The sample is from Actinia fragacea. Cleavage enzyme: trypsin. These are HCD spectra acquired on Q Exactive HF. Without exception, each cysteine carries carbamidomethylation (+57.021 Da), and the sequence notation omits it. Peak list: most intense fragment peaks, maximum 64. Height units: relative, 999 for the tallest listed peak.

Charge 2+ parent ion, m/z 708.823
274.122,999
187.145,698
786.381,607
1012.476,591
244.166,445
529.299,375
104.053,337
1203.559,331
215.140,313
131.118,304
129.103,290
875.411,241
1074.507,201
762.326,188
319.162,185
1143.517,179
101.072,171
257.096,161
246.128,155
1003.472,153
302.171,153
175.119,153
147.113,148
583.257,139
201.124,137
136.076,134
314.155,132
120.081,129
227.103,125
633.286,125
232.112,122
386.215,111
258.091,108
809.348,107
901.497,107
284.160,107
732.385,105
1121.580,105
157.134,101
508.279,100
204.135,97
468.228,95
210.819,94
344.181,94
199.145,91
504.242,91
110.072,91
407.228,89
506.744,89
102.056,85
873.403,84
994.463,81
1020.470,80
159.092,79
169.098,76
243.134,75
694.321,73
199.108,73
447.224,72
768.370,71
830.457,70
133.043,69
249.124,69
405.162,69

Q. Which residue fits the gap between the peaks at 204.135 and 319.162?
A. That is a gap of 115.027, so it matches asparagine (N) with deamidation (residue mass 115.027).

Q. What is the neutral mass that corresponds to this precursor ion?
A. Neutral mass = 2 × (m/z − 1.00728) = 1415.631 Da.

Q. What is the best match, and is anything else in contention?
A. LCMPEPCPIN[Deamidated]GK [98%]

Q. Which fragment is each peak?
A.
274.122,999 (b2)
187.145,698 (?)
786.381,607 (y7)
1012.476,591 (y9)
244.166,445 (?)
529.299,375 (y5)
104.053,337 (immonium M)
1203.559,331 (?)
215.140,313 (?)
131.118,304 (?)
129.103,290 (y1-H2O)
875.411,241 (?)
1074.507,201 (?)
762.326,188 (?)
319.162,185 (y3)
1143.517,179 (y10)
101.072,171 (?)
257.096,161 (?)
246.128,155 (a2)
1003.472,153 (?)
302.171,153 (?)
175.119,153 (?)
147.113,148 (y1)
583.257,139 (int(PCPIN[Deamidated]))
201.124,137 (?)
136.076,134 (?)
314.155,132 (?)
120.081,129 (?)
227.103,125 (?)
633.286,125 (?)
232.112,122 (?)
386.215,111 (?)
258.091,108 (?)
809.348,107 (?)
901.497,107 (?)
284.160,107 (?)
732.385,105 (?)
1121.580,105 (?)
157.134,101 (?)
508.279,100 (?)
204.135,97 (y2)
468.228,95 (int(PCPI))
210.819,94 (?)
344.181,94 (?)
199.145,91 (?)
504.242,91 (?)
110.072,91 (?)
407.228,89 (?)
506.744,89 (y9 2+)
102.056,85 (immonium E)
873.403,84 (?)
994.463,81 (y9-H2O)
1020.470,80 (?)
159.092,79 (?)
169.098,76 (?)
243.134,75 (?)
694.321,73 (int(PEPCPI))
199.108,73 (?)
447.224,72 (?)
768.370,71 (?)
830.457,70 (?)
133.043,69 (immonium C(cam))
249.124,69 (?)
405.162,69 (b3)

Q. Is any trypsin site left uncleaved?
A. There are none.

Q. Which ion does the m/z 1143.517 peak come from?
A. m/z 1143.517 is y10: the last 10 residues (MPEPCPINGK), charge 1+.

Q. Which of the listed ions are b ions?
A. b2 and b3.